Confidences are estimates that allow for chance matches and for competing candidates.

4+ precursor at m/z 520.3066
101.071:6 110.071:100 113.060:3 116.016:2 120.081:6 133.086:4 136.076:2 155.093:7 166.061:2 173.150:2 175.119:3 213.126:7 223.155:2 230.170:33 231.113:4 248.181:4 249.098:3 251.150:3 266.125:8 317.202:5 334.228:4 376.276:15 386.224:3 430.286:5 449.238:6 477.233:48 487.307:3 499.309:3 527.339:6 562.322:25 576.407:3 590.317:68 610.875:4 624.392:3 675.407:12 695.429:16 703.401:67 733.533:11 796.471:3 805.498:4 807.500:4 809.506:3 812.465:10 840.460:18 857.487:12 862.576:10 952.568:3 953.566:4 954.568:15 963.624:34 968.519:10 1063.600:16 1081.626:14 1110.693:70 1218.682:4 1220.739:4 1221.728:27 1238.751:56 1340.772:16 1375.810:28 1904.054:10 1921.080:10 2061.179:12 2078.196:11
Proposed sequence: [+229.1629]-SC[+57.0215]LLHQFTEK[+229.1629]K[+229.1629] [0.99]
Calculated mass: 2077.1963 Da
Bonds covered: 10 of 10
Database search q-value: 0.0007
Protein match: Ras-related protein Rab-14 (RAB14, P61106)
Residues: 25-35
Residues whose order the peaks leave open: none
Fragment matches:
mz,ion
376.276,y(1)
733.533,y(2)
862.576,y(3)
963.624,y(4)
1110.693,y(5)
1238.751,y(6)
1375.810,y(7)
317.202,b(1)
477.233,b(2)
590.317,b(3)
703.401,b(4)
840.460,b(5)
968.519,b(6)
1220.739,y(6)-H2O
1221.728,y(6)-NH3
610.875,y(6)-H2O^2+
449.238,a(2)
562.322,a(3)
675.407,a(4)
812.465,a(5)
2078.196,p
223.155,int(LH-CO)
251.150,int(LH)
266.125,int(HQ)
487.307,int(EK[+229.1629])
101.071,imm Q
110.071,imm H
120.081,imm F
230.170,whole tag

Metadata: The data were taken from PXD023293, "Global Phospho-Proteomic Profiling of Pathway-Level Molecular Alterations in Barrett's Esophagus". Sample species: Homo sapiens. Cleaved with trypsin. The mass spectrometer used for acquisition was Q Exactive HF-X. Where isotope peaks gave a fragment's charge, it was converted to its singly charged m/z.